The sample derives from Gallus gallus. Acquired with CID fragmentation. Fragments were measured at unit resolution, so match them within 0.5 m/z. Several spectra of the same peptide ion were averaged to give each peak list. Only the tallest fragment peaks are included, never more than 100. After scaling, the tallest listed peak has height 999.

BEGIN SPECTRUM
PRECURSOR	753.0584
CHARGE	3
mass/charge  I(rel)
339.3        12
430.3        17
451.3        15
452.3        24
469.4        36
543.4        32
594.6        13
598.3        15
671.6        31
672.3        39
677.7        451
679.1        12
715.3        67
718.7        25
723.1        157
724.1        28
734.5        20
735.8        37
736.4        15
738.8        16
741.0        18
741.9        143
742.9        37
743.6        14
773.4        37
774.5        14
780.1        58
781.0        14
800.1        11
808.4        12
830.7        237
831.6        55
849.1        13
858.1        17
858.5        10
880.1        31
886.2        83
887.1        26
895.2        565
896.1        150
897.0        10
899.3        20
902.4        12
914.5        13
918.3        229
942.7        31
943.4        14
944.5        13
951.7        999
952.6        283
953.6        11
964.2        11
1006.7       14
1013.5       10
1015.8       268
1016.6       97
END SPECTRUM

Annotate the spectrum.
543.4 (y5), 672.3 (y6), 773.4 (y7), 723.1 (y12^2+), 780.1 (y13^2+), 830.7 (y14^2+), 895.2 (y15^2+), 951.7 (y16^2+), 1015.8 (y17^2+), 677.7 (y17^3+), 715.3 (y18^3+), 469.4 (b4), 886.2 (y15-H2O^2+), 774.5 (y7 isotope)

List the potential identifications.
NLKIETNPC(cam)REETEIVVGR
ID confidence: 99%

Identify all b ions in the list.
b4.